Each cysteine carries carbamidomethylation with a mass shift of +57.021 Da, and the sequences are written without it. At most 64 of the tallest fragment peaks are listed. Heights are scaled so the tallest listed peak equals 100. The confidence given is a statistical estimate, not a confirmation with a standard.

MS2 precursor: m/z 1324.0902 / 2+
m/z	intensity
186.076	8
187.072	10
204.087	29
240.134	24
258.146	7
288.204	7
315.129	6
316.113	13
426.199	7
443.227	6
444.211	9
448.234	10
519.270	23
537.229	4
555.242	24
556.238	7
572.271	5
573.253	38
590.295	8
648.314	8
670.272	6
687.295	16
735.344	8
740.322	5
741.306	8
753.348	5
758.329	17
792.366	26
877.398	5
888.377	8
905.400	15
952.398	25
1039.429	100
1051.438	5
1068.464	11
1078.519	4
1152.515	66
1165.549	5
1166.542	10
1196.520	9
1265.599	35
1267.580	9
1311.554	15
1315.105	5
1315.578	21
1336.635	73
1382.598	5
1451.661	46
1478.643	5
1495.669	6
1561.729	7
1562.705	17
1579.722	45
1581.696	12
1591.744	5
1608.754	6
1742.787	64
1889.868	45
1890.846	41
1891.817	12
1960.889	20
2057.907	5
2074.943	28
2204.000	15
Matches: {"DAEKENAFYQDALLSCGSEACLR": "very strong"}
PTMs: only the fixed ones
Chemical formula: C110H171N31O41S2
Intensity explained: 84%
Bond coverage: 20 of 22
Protein: Vitellogenin domain-containing protein (DPMN_192633, A0A9D4BFA6)
Residues: 386-408
Observed mass: 2646.166 Da
Assigned peaks:
  187.072 b2
  240.134 int. EK-18
  258.146 int. EK
  288.204 y2
  315.129 int. ENA
  316.113 b3
  426.199 b4-18
  443.227 int. KENA
  444.211 b4
  448.234 y3
  519.270 y4
  555.242 b5-18
  573.253 b5
  648.314 y5
  670.272 b6-17
  687.295 b6
  735.344 y6
  740.322 b7-18
  741.306 b7-17
  758.329 b7
  792.366 y7
  888.377 b8-17
  905.400 b8
  952.398 y8
  1039.429 y9
  1051.438 b9-17
  1068.464 b9
  1152.515 y10
  1166.542 y20(2+)
  1196.520 b10
  1265.599 y11
  1311.554 b11
  1315.578 precursor-17(2+)
  1336.635 y12
  1382.598 b12
  1451.661 y13
  1478.643 b13-17
  1495.669 b13
  1562.705 y14-17
  1579.722 y14
  1591.744 b14-17
  1608.754 b14
  1742.787 y15
  1889.868 y16
  1960.889 y17
  2057.907 y18-17
  2074.943 y18

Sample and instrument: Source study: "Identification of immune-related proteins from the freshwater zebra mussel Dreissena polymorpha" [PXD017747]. The analysed material came from Dreissena polymorpha. The digesting enzyme was trypsin. For these measurements the instrument was Q Exactive HF.